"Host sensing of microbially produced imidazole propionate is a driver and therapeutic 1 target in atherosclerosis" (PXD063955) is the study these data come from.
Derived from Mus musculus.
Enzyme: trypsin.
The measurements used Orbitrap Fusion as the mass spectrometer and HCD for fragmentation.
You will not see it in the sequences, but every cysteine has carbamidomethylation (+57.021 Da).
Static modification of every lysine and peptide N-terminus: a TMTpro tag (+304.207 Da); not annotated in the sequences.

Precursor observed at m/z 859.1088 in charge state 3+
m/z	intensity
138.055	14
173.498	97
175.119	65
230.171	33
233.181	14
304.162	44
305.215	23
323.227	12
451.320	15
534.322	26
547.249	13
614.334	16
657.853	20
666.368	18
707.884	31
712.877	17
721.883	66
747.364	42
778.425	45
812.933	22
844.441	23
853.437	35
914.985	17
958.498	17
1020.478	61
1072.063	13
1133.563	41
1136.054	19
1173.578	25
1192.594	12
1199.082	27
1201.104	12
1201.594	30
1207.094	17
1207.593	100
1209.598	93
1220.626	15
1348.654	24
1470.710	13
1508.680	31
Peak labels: 175.119 = y1, 304.162 = y2, 305.215 = tag ion, 534.322 = b4++, 547.249 = y4, 614.334 = b5++, 657.853 = b6++, 712.877 = b7-H2O++, 721.883 = b7++, 747.364 = y6, 778.425 = b8++, 853.437 = precursor-NH3+++, 914.985 = b10++, 958.498 = b11++, 1020.478 = y8, 1072.063 = b13++, 1133.563 = y9, 1192.594 = b15-NH3++, 1201.104 = b15++, 1348.654 = y11, 1508.680 = y12
Likeliest peptide: SKNECSQLCLSLNEER (0.99)
Error: +0.7 ppm; From protein: Leucine zipper protein 1 (Luzp1, Q8R4U7); Precursor neutral mass: 2574.305 Da; Order not fixed by the main ion series: S1-E4, C9-L10